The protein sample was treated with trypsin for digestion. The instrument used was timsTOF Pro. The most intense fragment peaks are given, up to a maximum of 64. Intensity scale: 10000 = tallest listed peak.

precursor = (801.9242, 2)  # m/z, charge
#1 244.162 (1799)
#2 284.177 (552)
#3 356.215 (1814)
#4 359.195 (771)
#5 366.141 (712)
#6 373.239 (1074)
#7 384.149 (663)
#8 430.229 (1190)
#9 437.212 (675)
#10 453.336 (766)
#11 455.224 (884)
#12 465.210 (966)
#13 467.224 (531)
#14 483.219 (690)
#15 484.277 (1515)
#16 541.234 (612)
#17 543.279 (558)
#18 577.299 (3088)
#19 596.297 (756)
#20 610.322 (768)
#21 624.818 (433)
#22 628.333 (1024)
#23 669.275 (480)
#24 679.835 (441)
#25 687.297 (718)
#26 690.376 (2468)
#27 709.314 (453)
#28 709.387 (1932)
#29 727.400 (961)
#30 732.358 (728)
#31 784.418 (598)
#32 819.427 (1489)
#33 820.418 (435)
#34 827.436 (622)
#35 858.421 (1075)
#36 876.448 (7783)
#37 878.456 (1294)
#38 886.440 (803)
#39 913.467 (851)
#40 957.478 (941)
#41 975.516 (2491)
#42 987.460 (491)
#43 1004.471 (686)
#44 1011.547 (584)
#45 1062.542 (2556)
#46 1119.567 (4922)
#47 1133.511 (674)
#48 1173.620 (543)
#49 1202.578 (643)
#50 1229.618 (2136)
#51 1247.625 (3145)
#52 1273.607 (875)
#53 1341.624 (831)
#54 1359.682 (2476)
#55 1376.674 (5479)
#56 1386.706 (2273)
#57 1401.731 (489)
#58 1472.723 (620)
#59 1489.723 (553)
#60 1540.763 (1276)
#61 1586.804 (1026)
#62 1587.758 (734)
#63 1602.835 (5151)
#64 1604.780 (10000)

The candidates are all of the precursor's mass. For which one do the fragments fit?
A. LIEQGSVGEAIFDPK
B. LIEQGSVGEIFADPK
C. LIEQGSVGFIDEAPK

Answer: B, LIEQGSVGEIFADPK. b and y ions that find a matching peak: 17 for A, 20 for B and 14 for C.

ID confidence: 0.99
Matched peaks: 876.448 -> y8; 1376.674 -> y13; 1602.835 -> precursor; 1119.567 -> y11; 1247.625 -> y12; 577.299 -> y5; 1062.542 -> y10; 975.516 -> y9; 1359.682 -> b13; 690.376 -> y6; 1229.618 -> y12-H2O; 709.387 -> b7-H2O; 356.215 -> b3; 244.162 -> y2; 484.277 -> b4; 819.427 -> y7; 430.229 -> y4; 628.333 -> b6; 727.400 -> b7; 913.467 -> b9; 359.195 -> y3; 610.322 -> b6-H2O; 1472.723 -> y14-NH3; 784.418 -> b8; 1173.620 -> b11; 679.835 -> y13-H2O(2+)